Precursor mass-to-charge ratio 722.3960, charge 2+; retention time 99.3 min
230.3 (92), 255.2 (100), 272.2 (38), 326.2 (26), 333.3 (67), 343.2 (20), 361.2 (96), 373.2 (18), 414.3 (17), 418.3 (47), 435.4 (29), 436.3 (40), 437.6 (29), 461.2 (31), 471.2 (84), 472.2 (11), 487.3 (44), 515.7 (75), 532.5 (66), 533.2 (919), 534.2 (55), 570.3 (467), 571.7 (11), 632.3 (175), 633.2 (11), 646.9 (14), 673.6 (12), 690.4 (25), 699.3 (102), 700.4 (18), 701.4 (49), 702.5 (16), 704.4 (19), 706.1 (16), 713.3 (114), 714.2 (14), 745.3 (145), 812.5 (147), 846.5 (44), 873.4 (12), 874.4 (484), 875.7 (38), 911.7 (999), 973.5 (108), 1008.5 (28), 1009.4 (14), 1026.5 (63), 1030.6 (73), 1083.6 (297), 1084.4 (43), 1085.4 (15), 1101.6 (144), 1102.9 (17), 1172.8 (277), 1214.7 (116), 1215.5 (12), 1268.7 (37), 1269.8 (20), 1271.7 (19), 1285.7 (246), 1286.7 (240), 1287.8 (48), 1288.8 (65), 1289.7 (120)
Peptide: (+229.16)-MGDVLEVGAAPR [99%]
Formula: C59[13C]4H107N16[15N]O19S; Calculated mass: 1442.7754 Da; Precursor error: +1.4 ppm; Neutral mass: 1442.777 Da; Order not fixed by the main ion series: P11-R12
Assigned peaks: {"y2-17": 255.2, "y2": 272.2, "y3-17": 326.2, "a1": 333.3, "y3": 343.2, "b1": 361.2, "b2": 418.3, "y5": 471.2, "y5 M+1": 472.2, "b3": 533.2, "b3 M+1": 534.2, "y6": 570.3, "b4": 632.3, "b4 M+1": 633.2, "y7": 699.3, "y7 M+1": 700.4, "prec-18^2+": 713.3, "b5": 745.3, "y8": 812.5, "a6": 846.5, "b6": 874.4, "y9": 911.7, "b7": 973.5, "y10-18": 1008.5, "y10": 1026.5, "b8": 1030.6, "y11": 1083.6, "y11 M+1": 1084.4, "b9": 1101.6, "b10": 1172.8}

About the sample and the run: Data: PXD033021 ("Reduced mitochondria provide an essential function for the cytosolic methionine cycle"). The sample analysed here came from Paratrimastix pyriformis. The sample: material: cells; tmt channels: differential centrifugation subcellular fractions (LOPIT). Enzymatic digestion was performed using trypsin. Instrument: Orbitrap Fusion, CID. The fragment scans are low resolution (about ±0.5 m/z).